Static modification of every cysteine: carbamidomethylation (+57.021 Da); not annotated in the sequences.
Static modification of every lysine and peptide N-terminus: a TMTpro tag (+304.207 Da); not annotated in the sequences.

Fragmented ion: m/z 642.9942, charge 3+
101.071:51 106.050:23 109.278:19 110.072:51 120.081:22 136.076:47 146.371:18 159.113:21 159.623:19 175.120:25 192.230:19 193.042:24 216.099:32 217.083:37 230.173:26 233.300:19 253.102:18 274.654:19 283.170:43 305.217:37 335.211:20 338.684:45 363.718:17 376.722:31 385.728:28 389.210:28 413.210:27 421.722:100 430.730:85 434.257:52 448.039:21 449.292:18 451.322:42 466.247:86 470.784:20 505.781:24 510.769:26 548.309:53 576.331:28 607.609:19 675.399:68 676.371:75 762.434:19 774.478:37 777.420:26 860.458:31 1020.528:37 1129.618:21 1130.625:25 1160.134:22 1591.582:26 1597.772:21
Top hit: ENQTTAALASVESSQS - 90%
Formula: C72[13C]7H132N20[15N]2O33 | Calculated monoisotopic mass: 1925.9503 Da | Error: +5.4 ppm | Cleavages seen: 6 of 15 | Protein: Plekha5 protein (Plekha5, Q91YS3) | Measured neutral mass: 1925.961 Da | Residues whose order the peaks leave open: T5-A7, L8-Q15
Identified fragments: imm(Q) at 101.07; y1 at 106.05; y2-H2O at 216.10; y2-NH3 at 217.08; tag ion at 305.22; b1 at 434.26; b2 at 548.31; b3 at 676.37; b4 at 777.42; b5-H2O at 860.46; b7 at 1020.53

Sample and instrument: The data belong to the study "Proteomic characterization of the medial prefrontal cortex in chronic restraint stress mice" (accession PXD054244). Sample origin: Mus musculus. Recorded for this sample: material: medial prefrontal cortex. The proteins underwent trypsin digestion. Data were collected on Orbitrap Fusion Lumos.